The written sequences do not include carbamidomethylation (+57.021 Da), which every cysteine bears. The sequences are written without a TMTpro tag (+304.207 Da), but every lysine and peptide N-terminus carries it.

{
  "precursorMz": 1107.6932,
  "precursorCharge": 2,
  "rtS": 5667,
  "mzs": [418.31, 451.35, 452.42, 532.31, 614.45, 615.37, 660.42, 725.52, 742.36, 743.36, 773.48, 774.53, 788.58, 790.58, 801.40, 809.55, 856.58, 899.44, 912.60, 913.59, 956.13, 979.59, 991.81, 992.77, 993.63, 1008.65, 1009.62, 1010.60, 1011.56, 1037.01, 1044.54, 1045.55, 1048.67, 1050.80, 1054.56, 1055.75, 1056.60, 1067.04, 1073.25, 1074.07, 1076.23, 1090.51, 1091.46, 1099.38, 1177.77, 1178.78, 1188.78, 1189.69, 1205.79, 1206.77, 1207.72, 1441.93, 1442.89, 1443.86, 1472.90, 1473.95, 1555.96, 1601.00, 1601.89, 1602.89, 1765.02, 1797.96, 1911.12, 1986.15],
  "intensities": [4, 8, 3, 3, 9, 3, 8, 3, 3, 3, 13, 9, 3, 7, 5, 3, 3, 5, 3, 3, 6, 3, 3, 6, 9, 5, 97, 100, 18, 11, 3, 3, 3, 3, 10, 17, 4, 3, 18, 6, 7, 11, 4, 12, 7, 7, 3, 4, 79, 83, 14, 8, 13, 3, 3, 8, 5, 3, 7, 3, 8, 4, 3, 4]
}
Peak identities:
451.35 y1 +K
614.45 y2 +Y
742.36 y3 +Q
912.60 y5 +GL
1009.62 y6 +P
1441.93 y7 +K
418.31 b1 +L
532.31 b2 +N
660.42 b3 +Q
773.48 b4 +L
1205.79 b5 +K
1472.90 b8 +PGL
1601.00 b9 +Q
725.52 y3-NH3
1188.78 b5-NH3
1177.77 a5
452.42 y1 13C
615.37 y2 13C
Candidates:
1) LNQLKPGLQYK (confidence 99%)
Modifications: only the fixed ones
Chemical formula: C84[13C]21H175N19[15N]6O25
Monoisotopic mass: 2213.3718 Da
Precursor mass error: +0.0 ppm
Matched intensity: 36%
Source protein: Interleukin enhancer-binding factor 3 (ILF3, Q12906)
Species: Homo sapiens

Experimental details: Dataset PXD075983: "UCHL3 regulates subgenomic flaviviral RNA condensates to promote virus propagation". The material is from Homo sapiens. The sample: strain: HEK293; material: streptavidin pulldown of cell lysate; extract: biotinylated proteins (BASU proximity labelling, streptavidin enrichment); mixed conditions: ZIKV sfRNA-BoxB or control RNA motif, Zika virus or mock infection. The protease here was trypsin. Fragmentation: CID; instrument: Q Exactive HF. The fragment scans are low resolution (about ±0.5 m/z).